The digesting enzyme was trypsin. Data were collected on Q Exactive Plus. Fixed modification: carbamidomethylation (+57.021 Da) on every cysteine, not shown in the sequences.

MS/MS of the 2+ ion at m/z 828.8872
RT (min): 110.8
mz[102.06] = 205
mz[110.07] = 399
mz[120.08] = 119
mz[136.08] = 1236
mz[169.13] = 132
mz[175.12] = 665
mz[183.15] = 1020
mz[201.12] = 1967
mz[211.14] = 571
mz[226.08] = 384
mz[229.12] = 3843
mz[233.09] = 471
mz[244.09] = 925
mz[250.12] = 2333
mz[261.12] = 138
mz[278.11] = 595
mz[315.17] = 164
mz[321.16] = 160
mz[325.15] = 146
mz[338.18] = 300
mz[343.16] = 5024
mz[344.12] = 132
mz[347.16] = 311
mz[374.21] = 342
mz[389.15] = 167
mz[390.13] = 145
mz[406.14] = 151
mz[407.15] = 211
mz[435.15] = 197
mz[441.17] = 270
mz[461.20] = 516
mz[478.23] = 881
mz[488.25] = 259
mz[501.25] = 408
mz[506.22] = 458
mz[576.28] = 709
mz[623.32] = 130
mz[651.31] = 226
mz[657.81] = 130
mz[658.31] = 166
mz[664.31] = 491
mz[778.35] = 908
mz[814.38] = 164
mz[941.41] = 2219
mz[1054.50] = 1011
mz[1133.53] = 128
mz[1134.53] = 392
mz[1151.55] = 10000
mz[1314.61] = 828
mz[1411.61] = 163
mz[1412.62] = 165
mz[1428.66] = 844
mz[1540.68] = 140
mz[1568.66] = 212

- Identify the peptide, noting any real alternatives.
  1) VENYPIYNYYYR - 99%

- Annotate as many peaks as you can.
  - 102.06: immonium E
- 136.08: immonium Y
- 175.12: y1+
- 183.15: PI-CO internal
- 201.12: a2+
- 211.14: PI internal
- 226.08: EN-H2O internal
- 229.12: b2+
- 244.09: EN internal
- 250.12: NY-CO internal
- 261.12: YP internal
- 278.11: NY internal
- 315.17: a3+
- 321.16: y2-NH3+
- 325.15: b3-H2O+
- 338.18: y2+
- 343.16: b3+
- 374.21: YPI internal
- 389.15: ENY-H2O internal
- 407.15: ENY internal
- 478.23: a4+
- 501.25: y3+
- 506.22: b4+
- 576.28: y8++
- 651.31: PIYNY internal
- 657.81: y9++
- 658.31: y9++ isotope
- 664.31: y4+
- 778.35: y5+
- 814.38: PIYNYY internal
- 941.41: y6+
- 1054.50: y7+
- 1134.53: y8-NH3+
- 1151.55: y8+
- 1314.61: y9+
- 1428.66: y10+
- 1540.68: y11-NH3+

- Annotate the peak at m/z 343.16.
  The signal at m/z 343.16 corresponds to b3+, namely the first 3 residues (VEN), charge 1+.

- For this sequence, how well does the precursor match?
  Against the calculated m/z of 828.8883, the error is -1.3 ppm.

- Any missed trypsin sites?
  None were missed.

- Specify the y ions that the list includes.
  y1, y2, y3, y4, y5, y6, y7, y8, y9 and y10.